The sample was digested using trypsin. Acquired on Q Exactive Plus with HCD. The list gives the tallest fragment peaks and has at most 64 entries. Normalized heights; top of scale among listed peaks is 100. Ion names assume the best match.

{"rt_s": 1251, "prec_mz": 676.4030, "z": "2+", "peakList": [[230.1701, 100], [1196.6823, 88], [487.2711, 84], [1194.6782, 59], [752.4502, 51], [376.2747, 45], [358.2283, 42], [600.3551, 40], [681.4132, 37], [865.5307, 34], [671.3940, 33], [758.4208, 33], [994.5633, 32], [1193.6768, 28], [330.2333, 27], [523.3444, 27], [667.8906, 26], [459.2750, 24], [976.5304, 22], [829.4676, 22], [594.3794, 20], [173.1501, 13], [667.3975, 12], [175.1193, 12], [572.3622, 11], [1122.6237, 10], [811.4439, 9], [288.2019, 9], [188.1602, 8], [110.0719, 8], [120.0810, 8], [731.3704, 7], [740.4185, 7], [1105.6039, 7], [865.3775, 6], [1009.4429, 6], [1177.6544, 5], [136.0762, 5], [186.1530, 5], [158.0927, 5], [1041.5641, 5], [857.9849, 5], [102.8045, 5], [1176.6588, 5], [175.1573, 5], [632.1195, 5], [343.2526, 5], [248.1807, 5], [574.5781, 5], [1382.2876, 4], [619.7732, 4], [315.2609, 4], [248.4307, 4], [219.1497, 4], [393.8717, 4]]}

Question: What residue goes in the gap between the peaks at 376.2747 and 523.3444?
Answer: That is a gap of 147.0697, so it matches phenylalanine (F) (residue mass 147.0684).

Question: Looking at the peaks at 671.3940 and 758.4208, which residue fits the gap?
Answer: Delta = 87.0268; match: serine (S) (residue mass 87.0320).

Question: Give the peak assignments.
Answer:
376.2747 y1+ +K[+229.1629]
523.3444 y2+ +F
594.3794 y3+ +A
681.4132 y4+ +S
752.4502 y5+ +A
865.5307 y6+ +I
358.2283 b1+ +[+229.1629]-Q
487.2711 b2+ +E
600.3551 b3+ +I
671.3940 b4+ +A
758.4208 b5+ +S
829.4676 b6+ +A
976.5304 b7+ +F
740.4185 b5-H2O+
811.4439 b6-H2O+
330.2333 a1+
459.2750 a2+
572.3622 a3+
667.3975 prec-H2O++
667.8906 prec-NH3++
120.0810 immonium F
230.1701 cleaved tag

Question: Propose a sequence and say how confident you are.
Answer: [+229.1629]-QEIASAFK[+229.1629]
Assignment confidence: high
Also possible: none

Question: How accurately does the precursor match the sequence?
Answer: Calculated m/z: 676.4029; error: +0.1 ppm.

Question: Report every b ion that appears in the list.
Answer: b1, b2, b3, b4, b5, b6 and b7.

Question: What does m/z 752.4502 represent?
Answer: m/z: 752.4502 | Ion: y5+ | Description: the last 5 residues (ASAFK), charge 1+

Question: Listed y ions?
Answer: y1, y2, y3, y4, y5 and y6.